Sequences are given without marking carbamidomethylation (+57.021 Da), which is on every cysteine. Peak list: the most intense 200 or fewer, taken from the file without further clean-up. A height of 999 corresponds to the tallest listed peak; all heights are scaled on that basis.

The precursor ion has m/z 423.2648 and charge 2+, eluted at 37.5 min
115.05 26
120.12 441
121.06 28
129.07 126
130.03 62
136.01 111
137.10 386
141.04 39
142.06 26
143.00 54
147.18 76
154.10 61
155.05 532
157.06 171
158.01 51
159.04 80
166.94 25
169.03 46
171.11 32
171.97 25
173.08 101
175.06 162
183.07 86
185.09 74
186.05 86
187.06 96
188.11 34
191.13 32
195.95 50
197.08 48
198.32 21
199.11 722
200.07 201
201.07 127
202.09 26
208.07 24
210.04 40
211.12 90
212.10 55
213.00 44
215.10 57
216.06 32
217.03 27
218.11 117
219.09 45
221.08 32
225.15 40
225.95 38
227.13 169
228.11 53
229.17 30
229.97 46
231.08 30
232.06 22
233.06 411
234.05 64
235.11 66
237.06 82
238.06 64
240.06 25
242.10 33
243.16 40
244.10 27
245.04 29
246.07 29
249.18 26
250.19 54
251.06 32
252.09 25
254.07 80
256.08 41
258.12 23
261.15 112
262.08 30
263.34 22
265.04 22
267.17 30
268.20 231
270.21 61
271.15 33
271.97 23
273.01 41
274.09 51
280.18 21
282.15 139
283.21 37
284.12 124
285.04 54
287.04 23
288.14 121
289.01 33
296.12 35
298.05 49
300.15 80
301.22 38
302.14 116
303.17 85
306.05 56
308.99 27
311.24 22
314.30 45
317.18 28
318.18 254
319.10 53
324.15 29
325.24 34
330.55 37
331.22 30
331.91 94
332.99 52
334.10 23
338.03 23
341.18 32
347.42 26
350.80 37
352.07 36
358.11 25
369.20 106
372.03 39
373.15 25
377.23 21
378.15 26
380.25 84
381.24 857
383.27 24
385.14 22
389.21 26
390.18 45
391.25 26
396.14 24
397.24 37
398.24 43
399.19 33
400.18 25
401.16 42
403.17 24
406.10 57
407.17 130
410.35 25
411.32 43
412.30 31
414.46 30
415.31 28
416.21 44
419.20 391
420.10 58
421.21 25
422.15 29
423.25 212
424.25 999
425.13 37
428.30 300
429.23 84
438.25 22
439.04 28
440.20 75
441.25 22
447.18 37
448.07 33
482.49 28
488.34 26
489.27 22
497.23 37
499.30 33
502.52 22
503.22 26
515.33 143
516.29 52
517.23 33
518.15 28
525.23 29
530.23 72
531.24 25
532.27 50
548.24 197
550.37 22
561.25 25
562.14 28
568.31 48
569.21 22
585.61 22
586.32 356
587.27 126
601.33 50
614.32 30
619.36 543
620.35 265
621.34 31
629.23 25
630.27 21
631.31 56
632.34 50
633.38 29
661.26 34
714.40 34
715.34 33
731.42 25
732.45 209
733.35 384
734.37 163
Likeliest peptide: IISLTYK[Label:13C(6)15N(2)] (0.99)
Elemental formula: C34[13C]6H68N6[15N]2O11 | Monoisotopic mass: 844.5150 Da | Share of listed intensity explained: 23% | Backbone bonds with an ion: 6 of 6 | Observed mass: 844.515 Da | Residues whose order the peaks leave open: none
Matched peaks:
199.11 a2
619.36 y5
155.05 y1
419.20 y3
137.10 y1-H2O
620.35 y5 M+1
318.18 y2
732.45 y6
227.13 b2
136.01 imm(Y)
300.15 y2-H2O
420.10 y3 M+1
532.27 y4

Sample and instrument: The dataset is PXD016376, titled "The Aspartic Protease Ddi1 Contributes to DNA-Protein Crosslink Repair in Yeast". The sample is from Saccharomyces cerevisiae. Cleavage enzyme: trypsin. Fragmentation by HCD; spectra measured on Orbitrap Fusion. Fragment masses are of low resolution, good to about 0.5 m/z.